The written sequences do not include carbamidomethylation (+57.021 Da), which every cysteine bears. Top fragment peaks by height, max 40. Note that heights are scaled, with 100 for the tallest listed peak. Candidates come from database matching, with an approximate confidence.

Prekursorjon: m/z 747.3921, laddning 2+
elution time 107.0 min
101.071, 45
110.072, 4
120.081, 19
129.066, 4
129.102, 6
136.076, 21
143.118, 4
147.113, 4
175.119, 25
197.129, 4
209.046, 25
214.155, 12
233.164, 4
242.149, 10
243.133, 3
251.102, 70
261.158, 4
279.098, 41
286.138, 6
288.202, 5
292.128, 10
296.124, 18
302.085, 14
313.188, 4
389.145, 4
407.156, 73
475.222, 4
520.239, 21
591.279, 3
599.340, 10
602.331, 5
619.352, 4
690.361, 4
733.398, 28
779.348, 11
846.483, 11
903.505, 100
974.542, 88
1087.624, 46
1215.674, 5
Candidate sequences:
* DYQLAGLNW[Dioxidation]LIR [90%]
PTMs: dioxidation on W9
Chemical formula: C68H104N18O20
Theoretical neutral mass: 1492.7674 Da
Error: +1.5 ppm
Share of listed intensity explained: 82%
Observed mass: 1492.770 Da
Interpreted peaks:
101.071: Imm-Q
129.066: internal-AG
136.076: Imm-Y
175.119: y1
214.155: internal-QL-CO
242.149: internal-QL
251.102: a2
279.098: b2
288.202: y2
292.128: internal-YQ
313.188: internal-QLA
389.145: b3-H2O
407.156: b3
520.239: b4
591.279: b5
602.331: y4-NH3
619.352: y4
733.398: y5
846.483: y6
903.505: y7
974.542: y8
1087.624: y9
1215.674: y10

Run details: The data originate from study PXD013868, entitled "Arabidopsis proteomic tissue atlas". Species of origin: Arabidopsis thaliana. The sample: strain: Columbia-0; genotype: wild type. Digestion enzyme: trypsin. Measured on Q Exactive HF (HCD).